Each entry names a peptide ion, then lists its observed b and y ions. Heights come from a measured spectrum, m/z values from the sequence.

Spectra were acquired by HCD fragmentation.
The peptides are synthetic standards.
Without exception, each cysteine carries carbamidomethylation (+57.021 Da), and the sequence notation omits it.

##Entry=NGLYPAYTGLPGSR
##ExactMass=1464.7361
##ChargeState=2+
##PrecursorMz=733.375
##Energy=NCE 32
172.07 = 16% [b2]
175.12 = 2% [y1]
285.16 = 56% [b3]
319.17 = 1% [y3]
416.23 = 10% [y4]
425.72 = 1% [y8 2+]
448.22 = 3% [b4]
509.77 = 8% [y10 2+]
529.31 = 1% [y5]
586.33 = 7% [y6]
591.30 = 5% [y11 2+]
687.38 = 10% [y7]
850.44 = 11% [y8]
921.48 = 9% [y9]
1018.53 = 100% [y10]
1181.59 = 20% [y11]
1294.68 = 1% [y12]
$$$$

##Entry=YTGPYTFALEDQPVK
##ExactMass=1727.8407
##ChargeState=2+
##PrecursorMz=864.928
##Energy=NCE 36
147.11 = 28% [y1]
246.18 = 13% [y2]
265.12 = 13% [b2]
322.14 = 5% [b3]
343.23 = 100% [y3]
419.19 = 13% [b4]
471.29 = 20% [y4]
582.26 = 1% [b5]
586.32 = 26% [y5]
683.30 = 1% [b6]
715.36 = 23% [y6]
828.45 = 29% [y7]
830.37 = 1% [b7]
899.48 = 41% [y8]
901.41 = 1% [b8]
1046.55 = 36% [y9]
1147.60 = 30% [y10]
1310.66 = 9% [y11]
1407.72 = 3% [y12]
1464.74 = 4% [y13]
1565.78 = 1% [y14]
$$$$

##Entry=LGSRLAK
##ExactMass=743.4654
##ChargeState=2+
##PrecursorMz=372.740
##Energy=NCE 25
147.11 = 30% [y1]
171.11 = 9% [b2]
218.15 = 6% [y2]
258.14 = 1% [b3]
287.69 = 3% [y5 2+]
316.20 = 15% [y6 2+]
331.23 = 1% [y3]
414.25 = 6% [b4]
487.34 = 1% [y4]
527.33 = 7% [b5]
574.37 = 21% [y5]
598.37 = 53% [b6]
631.39 = 100% [y6]
$$$$

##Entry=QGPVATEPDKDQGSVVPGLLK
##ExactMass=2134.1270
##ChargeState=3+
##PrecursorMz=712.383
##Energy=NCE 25
147.11 = 8% [y1]
186.09 = 12% [b2]
260.20 = 8% [y2]
264.18 = 2% [y5 2+]
283.14 = 4% [b3]
313.72 = 1% [y6 2+]
363.25 = 1% [y7 2+]
373.28 = 1% [y3]
382.21 = 9% [b4]
406.77 = 1% [y8 2+]
430.30 = 2% [y4]
453.25 = 12% [b5]
499.31 = 3% [y10 2+]
527.36 = 57% [y5]
554.29 = 4% [b6]
556.82 = 1% [y11 2+]
569.77 = 4% [b11 2+]
620.87 = 7% [y12 2+]
626.42 = 24% [y6]
633.80 = 5% [b12 2+]
662.31 = 2% [b13 2+]
678.38 = 2% [y13 2+]
683.34 = 10% [b7]
705.83 = 2% [b14 2+]
725.49 = 13% [y7]
726.91 = 100% [y14 2+]
755.36 = 2% [b15 2+]
791.43 = 28% [y15 2+]
804.90 = 3% [b16 2+]
812.52 = 10% [y8]
841.95 = 89% [y16 2+]
869.55 = 24% [y9]
877.47 = 60% [y17 2+]
895.42 = 2% [b9]
927.00 = 6% [y18 2+]
938.48 = 1% [b19 2+]
975.53 = 20% [y19 2+]
997.60 = 3% [y10]
1004.04 = 7% [y20 2+]
1112.63 = 4% [y11]
1138.54 = 1% [b11]
1452.81 = 1% [y14]
$$$$